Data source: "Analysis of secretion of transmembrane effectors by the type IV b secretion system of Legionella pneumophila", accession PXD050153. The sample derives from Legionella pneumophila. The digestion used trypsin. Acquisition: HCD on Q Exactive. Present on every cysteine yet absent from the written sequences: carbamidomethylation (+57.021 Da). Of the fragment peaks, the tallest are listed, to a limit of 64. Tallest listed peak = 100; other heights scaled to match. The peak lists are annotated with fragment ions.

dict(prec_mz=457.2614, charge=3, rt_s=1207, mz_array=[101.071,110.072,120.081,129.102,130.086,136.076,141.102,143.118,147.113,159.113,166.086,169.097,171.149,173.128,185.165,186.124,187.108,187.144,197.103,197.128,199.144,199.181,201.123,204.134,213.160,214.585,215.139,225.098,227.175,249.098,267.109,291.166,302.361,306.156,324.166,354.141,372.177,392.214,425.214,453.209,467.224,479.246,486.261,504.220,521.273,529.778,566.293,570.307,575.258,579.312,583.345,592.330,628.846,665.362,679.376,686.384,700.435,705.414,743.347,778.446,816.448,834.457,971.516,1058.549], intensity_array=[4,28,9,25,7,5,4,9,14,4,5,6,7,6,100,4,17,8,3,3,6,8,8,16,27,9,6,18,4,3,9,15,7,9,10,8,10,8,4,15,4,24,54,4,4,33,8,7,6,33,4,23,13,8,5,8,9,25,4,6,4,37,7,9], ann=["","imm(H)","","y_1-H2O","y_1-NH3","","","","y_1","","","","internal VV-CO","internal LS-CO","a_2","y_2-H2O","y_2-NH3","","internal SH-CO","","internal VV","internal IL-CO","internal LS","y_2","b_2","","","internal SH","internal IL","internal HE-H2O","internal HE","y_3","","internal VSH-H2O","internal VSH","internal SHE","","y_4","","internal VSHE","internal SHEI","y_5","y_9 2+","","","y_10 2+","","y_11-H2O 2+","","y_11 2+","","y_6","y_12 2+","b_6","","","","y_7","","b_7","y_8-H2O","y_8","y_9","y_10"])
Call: LVVSHEILSTSGK
Reliability: possible, 50%
Not ruled out: LVVSHEIISTSGK - possible, 50%
These differ only by I and L, which have the same mass.